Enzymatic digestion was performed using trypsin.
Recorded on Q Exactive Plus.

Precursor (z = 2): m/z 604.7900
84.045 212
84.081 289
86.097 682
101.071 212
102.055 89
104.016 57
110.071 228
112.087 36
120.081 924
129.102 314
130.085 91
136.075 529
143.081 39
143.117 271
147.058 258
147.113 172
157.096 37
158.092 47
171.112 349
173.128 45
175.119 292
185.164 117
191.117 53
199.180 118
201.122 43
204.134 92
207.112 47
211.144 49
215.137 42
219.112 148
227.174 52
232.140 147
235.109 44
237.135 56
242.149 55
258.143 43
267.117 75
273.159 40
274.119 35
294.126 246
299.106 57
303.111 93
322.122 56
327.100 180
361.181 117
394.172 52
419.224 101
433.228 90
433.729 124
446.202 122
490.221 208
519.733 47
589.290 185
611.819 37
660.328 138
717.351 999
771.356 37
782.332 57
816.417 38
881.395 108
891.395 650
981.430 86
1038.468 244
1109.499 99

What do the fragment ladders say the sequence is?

With a charge of 2+, the precursor at m/z 604.7900 amounts to 1207.565 Da as a neutral molecule.

y ladder, read from the C-terminal end, beginning with water plus a proton (19.018):
y1 175.119: +156.101 = R
y2 232.140: +57.021 = G
y3 361.181: +129.041 = E
y4 490.221: +129.040 = E
y5 589.290: +99.069 = V
y6 660.328: +71.038 = A
y7 717.351: +57.023 = G
y? 891.395: +174.044 = a gap, not read here
y? 1038.468: +147.073 = F
y? 1109.499: +71.031 = A
Beyond the last y ion, up to the whole peptide (MH+): 99.07 = V

Partial sequence: VAF<174.044>GAVEEGR.

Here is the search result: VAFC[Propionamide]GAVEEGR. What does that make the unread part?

- C[Propionamide]: calculated 174.046, observed 174.044
Peptide mass: 1207.566 Da (calculated).

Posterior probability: 90%
Labelled peaks: 175.119 y1 | 232.140 y2 | 361.181 y3 | 490.221 y4 | 589.290 y5 | 660.328 y6 | 717.351 y7 | 891.395 y8 | 446.202 y8++ | 1038.468 y9 | 519.733 y9++ | 1109.499 y10 | 171.112 b2 | 158.092 y1-NH3 | 143.117 a2 | 191.117 int(AF-CO) | 219.112 int(AF) | 294.126 int(FC[Propionamide]-CO) | 303.111 int(C[Propionamide]GA) | 322.122 int(FC[Propionamide]) | 84.045 imm. E-H2O | 102.055 imm. E | 112.087 imm. R-NH3 | 120.081 imm. F